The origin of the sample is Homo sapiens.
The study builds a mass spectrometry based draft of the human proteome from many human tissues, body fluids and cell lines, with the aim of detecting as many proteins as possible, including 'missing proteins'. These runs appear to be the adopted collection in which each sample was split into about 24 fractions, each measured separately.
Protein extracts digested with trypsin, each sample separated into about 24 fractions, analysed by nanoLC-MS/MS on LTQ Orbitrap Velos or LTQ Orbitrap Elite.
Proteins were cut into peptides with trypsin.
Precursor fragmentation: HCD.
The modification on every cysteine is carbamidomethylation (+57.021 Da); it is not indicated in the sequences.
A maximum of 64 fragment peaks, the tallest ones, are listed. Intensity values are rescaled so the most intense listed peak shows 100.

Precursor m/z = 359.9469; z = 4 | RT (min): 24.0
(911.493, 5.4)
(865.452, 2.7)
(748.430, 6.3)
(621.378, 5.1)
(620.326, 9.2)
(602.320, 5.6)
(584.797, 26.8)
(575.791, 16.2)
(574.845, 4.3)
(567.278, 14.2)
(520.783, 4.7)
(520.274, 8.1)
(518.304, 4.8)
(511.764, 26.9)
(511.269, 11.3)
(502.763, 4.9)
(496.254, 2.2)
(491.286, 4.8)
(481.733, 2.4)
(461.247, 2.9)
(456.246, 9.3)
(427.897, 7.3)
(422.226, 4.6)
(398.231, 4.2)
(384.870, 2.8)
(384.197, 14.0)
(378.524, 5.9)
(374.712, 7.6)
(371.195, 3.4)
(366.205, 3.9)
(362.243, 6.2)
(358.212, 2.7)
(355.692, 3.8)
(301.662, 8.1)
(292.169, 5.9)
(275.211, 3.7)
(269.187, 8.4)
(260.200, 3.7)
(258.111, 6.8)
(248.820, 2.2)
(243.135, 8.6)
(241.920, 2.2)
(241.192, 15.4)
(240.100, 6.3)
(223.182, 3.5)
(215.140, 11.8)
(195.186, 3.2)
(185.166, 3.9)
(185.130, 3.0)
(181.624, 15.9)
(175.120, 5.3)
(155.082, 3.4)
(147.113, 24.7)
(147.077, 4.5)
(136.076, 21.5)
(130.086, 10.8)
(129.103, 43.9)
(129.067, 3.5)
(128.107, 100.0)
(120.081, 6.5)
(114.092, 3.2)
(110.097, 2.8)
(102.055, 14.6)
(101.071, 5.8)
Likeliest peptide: [Acetyl]-LLEQYKEESKK, probability 99%
Mods: acetylation on the N-terminus
Calculated monoisotopic mass: 1435.7559 Da
Precursor error: +1.8 ppm
Share of listed intensity explained: 79%
Organism: Homo sapiens
Order taken from the database: none
Assignments: 101.07: Q immonium | 102.06: E immonium | 128.11: a1 | 129.10: y1-H2O | 130.09: y1-NH3 | 136.08: Y immonium | 147.11: y1 | 181.62: y3++ | 215.14: internal LE-CO | 240.10: internal EQ-H2O | 241.19: a2 | 243.14: internal LE | 258.11: internal EQ | 269.19: b2 | 275.21: y2 | 292.17: internal YK | 301.66: y5-H2O++ | 355.69: precursor-NH3++++ | 362.24: y3 | 366.21: y6-NH3++ | 371.20: internal LEQ | 374.71: y6++ | 398.23: b3 | 427.90: y10+++ | 456.25: y7++ | 491.29: y4 | 511.27: y8-H2O++ | 511.76: y8-NH3++ | 520.27: y8++ | 575.79: y9-H2O++ | 584.80: y9++ | 602.32: y5-H2O | 620.33: y5 | 748.43: y6 | 911.49: y7